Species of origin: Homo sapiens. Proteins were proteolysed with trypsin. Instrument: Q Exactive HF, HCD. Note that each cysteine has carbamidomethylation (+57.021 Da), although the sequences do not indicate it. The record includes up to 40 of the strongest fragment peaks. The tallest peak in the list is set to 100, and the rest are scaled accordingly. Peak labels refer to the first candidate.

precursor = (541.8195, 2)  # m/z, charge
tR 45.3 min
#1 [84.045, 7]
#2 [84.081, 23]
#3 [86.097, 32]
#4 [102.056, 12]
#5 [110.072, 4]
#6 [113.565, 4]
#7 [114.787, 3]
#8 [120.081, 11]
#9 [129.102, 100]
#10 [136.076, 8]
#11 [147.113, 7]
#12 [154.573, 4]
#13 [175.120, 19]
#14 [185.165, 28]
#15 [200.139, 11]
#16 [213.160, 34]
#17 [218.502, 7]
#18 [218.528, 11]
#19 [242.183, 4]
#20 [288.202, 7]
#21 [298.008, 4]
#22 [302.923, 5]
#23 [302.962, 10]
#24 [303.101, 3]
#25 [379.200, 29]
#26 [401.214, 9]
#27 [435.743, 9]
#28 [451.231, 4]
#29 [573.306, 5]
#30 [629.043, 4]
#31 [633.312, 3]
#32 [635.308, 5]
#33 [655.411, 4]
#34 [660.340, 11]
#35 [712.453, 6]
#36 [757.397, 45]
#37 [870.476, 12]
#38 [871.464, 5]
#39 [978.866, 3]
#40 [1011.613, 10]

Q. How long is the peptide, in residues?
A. Its length is 10 residues.

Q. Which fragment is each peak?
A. {"y1 +R": 175.120, "y5": 573.306, "y6 +S": 660.340, "y7 +P": 757.397, "y7^2": 379.200, "y8 +L": 870.476, "y8^2": 435.743, "b2 +LV": 213.160, "a2": 185.165, "imm Q-NH3": 84.045, "imm L/I": 86.097}

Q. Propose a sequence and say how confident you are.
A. LVLPSQAQAR (near certain)

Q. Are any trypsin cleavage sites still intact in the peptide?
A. Missed cleavages: none.

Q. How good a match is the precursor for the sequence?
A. The calculated m/z comes out at 541.8195, for an error of +0.1 ppm.